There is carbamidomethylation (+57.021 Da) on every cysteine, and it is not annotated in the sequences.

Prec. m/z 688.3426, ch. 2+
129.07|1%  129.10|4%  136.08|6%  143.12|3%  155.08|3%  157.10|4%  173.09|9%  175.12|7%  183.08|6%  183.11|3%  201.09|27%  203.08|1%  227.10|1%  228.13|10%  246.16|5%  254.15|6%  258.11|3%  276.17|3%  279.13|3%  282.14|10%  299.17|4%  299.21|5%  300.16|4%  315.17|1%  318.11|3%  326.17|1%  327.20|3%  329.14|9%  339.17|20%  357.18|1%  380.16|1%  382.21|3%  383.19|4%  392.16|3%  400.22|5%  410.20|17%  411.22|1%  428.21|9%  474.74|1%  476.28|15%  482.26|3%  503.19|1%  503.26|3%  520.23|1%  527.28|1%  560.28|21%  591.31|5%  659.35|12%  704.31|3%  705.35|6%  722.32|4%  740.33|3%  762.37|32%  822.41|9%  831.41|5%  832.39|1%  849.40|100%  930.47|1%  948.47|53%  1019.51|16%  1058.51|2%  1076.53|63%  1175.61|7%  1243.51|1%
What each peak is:
* 175.12 = y1
* 276.17 = y2
* 476.28 = y4
* 591.31 = y5
* 705.35 = y6
* 762.37 = y7
* 849.40 = y8
* 948.47 = y9
* 474.74 = y9(2+)
* 1019.51 = y10
* 1076.53 = y11
* 1175.61 = y12
* 201.09 = b2
* 300.16 = b3
* 357.18 = b4
* 428.21 = b5
* 527.28 = b6
* 832.39 = y8-NH3
* 930.47 = y9-H2O
* 1058.51 = y11-H2O
* 183.08 = b2-H2O
* 282.14 = b3-H2O
* 339.17 = b4-H2O
* 410.20 = b5-H2O
* 173.09 = a2
* 400.22 = a5
* 129.07 = internal GA
* 129.10 = internal VG-CO
* 157.10 = internal VG
* 228.13 = internal AVG
* 299.17 = internal AVGA
* 315.17 = internal GAVS
* 327.20 = internal VGAV
Likeliest peptide: EAVGAVSGNDSLTR - 99%
Modifications: none; Formula: C55H94N18O23; Calculated monoisotopic mass: 1374.6739 Da; Precursor error: -2.4 ppm; Explained intensity: 77%; Cleavages seen: 11 of 13; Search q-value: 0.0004; Order not fixed by the main ion series: E1-A2, S11-L12

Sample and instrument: Proteins were subjected to digestion with trypsin. Spectra were acquired by HCD fragmentation; the instrument was Q Exactive.